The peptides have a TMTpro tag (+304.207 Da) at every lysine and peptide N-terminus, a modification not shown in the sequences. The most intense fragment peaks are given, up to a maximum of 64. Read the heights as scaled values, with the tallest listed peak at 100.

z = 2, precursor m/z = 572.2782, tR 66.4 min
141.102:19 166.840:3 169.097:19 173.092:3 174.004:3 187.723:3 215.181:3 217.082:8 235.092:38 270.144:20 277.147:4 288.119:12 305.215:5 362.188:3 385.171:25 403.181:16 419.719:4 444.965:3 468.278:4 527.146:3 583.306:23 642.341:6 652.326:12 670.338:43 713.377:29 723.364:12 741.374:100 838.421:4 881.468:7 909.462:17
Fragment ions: AP-CO internal at 141.102; AP internal at 169.097; AT internal at 173.092; y2-H2O at 217.082; y2 at 235.092; PAT internal at 270.144; y3-H2O at 288.119; intact tag at 305.215; y4-H2O at 385.171; y4 at 403.181; b1 at 468.278; b2 at 583.306; a3 at 642.341; b3-H2O at 652.326; b3 at 670.338; a4 at 713.377; b4-H2O at 723.364; b4 at 741.374; b5 at 838.421; a6 at 881.468; b6 at 909.462
Possible identities:
#1 YDSAPATD (confidence 99%)
Precursor error: +0.2 ppm | Backbone bonds with an ion: 6 of 7 | Observed mass: 1142.542 Da | Residues the ladder does not order: T7-D8

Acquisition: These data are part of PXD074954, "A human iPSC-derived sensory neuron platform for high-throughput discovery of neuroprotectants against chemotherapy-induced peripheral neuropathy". Source organism: Homo sapiens. Conditions of this sample: run type: fraction series; extract: Fe-NTA phosphopeptide enrichment; fraction: 1. Protein cleavage by trypsin. MS instrument: Orbitrap Ascend | fragmentation: HCD.